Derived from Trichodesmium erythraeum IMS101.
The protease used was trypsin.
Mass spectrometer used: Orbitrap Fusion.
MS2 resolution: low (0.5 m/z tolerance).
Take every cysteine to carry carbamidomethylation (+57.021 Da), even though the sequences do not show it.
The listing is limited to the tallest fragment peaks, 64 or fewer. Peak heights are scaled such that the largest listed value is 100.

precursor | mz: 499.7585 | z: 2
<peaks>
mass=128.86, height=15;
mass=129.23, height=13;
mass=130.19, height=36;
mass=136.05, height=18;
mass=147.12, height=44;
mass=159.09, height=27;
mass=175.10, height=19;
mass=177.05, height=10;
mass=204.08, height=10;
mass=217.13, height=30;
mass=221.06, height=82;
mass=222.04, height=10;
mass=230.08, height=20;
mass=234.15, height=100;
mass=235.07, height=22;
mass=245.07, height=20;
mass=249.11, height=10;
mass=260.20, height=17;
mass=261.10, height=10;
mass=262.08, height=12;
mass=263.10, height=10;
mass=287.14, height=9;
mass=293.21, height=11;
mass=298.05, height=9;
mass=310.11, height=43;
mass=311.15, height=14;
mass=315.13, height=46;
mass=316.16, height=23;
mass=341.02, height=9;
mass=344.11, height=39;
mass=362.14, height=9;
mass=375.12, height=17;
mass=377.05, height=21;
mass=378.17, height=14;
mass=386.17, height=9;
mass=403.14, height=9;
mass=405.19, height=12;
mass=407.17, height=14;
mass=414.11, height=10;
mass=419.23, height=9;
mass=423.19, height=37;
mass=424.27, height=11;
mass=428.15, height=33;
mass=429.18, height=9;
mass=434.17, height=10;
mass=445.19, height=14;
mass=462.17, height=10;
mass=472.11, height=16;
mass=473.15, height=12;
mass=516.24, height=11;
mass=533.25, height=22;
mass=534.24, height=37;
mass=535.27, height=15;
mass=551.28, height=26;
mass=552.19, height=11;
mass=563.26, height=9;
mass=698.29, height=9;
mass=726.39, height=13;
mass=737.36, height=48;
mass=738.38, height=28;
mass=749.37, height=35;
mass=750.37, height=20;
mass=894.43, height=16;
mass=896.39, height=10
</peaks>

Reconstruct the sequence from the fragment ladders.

The precursor sits at m/z 499.7585 with charge 2+, so the neutral mass is 997.502 Da.

y ladder, read from the C-terminal end, beginning with water plus a proton (19.018):
y1 147.12: +128.10 = K/Q
y2 310.11: +162.99 = Y
y3 423.19: +113.08 = L/I
y4 551.28: +128.09 = K/Q
y5 737.36: +186.08 = W
Difference between MH+ and the last y ion: 261.15 = a gap (could be C(+57.02) + T, or F + N, or M(+15.99) + N, in either order)

Result: <gap 261.15>W(K/Q)LY(K/Q), incomplete where a mass is shown. Read L as L or I.

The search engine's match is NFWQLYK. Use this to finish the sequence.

261.15: NF, 261.111 by calculation
Whole peptide: calculated 997.502 Da, measured 997.502.

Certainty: secure, 99%
Identified fragments: 234.15 = a2; 737.36 = y5; 147.12 = y1; 310.11 = y2; 423.19 = y3; 738.38 = y5 iso1; 159.09 = Imm-W; 551.28 = y4; 245.07 = b2-NH3; 136.05 = Imm-Y; 262.08 = b2; 405.19 = y3-H2O; 552.19 = y4 iso1; 424.27 = y3 iso1